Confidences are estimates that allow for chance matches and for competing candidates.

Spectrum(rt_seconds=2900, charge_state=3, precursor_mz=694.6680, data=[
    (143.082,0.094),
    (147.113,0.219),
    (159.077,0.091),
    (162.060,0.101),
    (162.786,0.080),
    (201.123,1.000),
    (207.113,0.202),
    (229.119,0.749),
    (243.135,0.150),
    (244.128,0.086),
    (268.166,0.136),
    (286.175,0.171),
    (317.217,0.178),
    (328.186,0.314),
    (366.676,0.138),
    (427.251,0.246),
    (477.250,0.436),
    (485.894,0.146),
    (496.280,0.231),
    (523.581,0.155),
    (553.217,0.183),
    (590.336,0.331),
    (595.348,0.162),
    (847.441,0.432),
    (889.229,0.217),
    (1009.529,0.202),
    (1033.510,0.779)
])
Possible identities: {"DIVVSVMSSMGEEQIC[+57.0215]AVK": "99%"}
Modified residues: carbamidomethylation on C16; Formula: C86H148N22O31S3; Error: -1.0 ppm; Explained intensity: 74%; Bond coverage: 9 of 18; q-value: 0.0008; Stretches of unproven order: D1-I2, S5-M10, G11-E12, E13-Q14, A17-V18
Assigned peaks: 147.11 y1, 317.22 y3, 477.25 y4, 590.34 y5, 847.44 y7, 1033.51 y9, 229.12 b2, 328.19 b3, 427.25 b4, 496.28 b5-H2O, 595.35 b6-H2O, 201.12 a2, 268.17 internal VVS-H2O, 286.18 internal VVS

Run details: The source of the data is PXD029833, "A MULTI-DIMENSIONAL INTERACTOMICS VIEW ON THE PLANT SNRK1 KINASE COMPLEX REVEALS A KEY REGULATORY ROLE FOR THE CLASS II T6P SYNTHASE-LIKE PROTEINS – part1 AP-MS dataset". The sample was taken from Arabidopsis thaliana. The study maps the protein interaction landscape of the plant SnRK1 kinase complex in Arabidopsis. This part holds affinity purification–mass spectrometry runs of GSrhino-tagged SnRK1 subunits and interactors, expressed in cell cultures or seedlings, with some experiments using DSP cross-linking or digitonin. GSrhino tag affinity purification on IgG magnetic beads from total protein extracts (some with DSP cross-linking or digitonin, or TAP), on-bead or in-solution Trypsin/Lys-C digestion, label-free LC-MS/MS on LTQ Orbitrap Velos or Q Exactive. Protein digestion was performed with trypsin.